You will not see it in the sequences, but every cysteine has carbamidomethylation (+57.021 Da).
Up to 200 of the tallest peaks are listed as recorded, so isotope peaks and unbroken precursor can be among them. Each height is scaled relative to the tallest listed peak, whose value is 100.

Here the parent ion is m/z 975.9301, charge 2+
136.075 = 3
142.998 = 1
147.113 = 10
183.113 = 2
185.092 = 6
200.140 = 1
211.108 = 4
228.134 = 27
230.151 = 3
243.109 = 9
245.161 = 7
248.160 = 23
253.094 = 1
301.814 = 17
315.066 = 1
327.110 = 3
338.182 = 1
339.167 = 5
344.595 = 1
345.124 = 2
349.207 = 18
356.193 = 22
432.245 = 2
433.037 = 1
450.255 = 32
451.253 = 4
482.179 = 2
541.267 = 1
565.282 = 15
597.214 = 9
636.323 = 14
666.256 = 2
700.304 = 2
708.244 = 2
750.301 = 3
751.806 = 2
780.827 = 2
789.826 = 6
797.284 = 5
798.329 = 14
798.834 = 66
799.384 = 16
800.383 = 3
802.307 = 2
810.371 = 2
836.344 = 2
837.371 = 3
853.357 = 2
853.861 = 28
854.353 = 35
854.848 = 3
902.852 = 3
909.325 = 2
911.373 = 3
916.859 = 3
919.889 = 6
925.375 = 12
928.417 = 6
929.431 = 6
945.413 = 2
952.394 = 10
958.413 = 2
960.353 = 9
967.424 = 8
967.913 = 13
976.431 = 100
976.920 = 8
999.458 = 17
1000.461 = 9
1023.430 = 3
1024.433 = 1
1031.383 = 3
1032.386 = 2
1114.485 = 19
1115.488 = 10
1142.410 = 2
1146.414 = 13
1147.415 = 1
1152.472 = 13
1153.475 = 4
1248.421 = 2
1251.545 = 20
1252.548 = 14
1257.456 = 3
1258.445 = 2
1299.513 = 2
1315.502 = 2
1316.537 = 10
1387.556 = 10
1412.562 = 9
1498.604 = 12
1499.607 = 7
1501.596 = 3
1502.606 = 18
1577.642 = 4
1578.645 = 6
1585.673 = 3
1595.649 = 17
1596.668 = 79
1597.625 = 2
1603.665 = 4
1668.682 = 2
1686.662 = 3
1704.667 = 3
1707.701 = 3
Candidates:
#1 LNQPSCHDAEYADTTTK (confident, 99%)
PTMs: only the fixed ones
Calculated mass: 1949.8425 Da
Share of listed intensity explained: 47%
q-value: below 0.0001
Organism: Sordaria macrospora
Observed mass: 1949.846 Da
Fragment ions: 136.075 = imm Y; 147.113 = y1; 185.092 = internal PS; 200.140 = a2; 211.108 = b2-NH3; 228.134 = b2; 230.151 = y2-H2O; 243.109 = internal NQ; 248.160 = y2; 253.094 = internal HD; 327.110 = internal PSC-H2O; 338.182 = b3-H2O; 339.167 = b3-NH3; 345.124 = internal PSC; 349.207 = y3; 356.193 = b3; 432.245 = y4-H2O; 450.255 = y4; 482.179 = internal PSCH; 565.282 = y5; 636.323 = y6; 700.304 = b6; 789.826 = y14-NH3^2; 798.329 = y14^2; 799.384 = y7; 800.383 = y7 M+1; 837.371 = b7; 853.357 = y15-H2O^2; 853.861 = y15-NH3^2; 928.417 = y8; 952.394 = b8; 967.424 = p-NH3^2; 999.458 = y9; 1000.461 = y9 M+1; 1023.430 = b9; 1024.433 = b9 M+1; 1114.485 = y10; 1115.488 = y10 M+1; 1152.472 = b10; 1153.475 = b10 M+1; 1251.545 = y11; 1252.548 = y11 M+1; 1498.604 = y13; 1499.607 = y13 M+1; 1501.596 = b13; 1577.642 = y14-H2O; 1578.645 = y14-NH3; 1595.649 = y14; 1686.662 = b15-NH3

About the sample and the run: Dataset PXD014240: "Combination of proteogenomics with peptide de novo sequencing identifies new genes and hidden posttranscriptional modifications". Taxonomy: Sordaria macrospora. Conditions of this sample: strain: R19027 (wild type); genotype: wild type; genome: PRJNA391581; material: mycelium; time: 7 days; medium: BMM liquid medium; method: trypsin digestion, pH 8. Enzymatic digestion was performed using trypsin.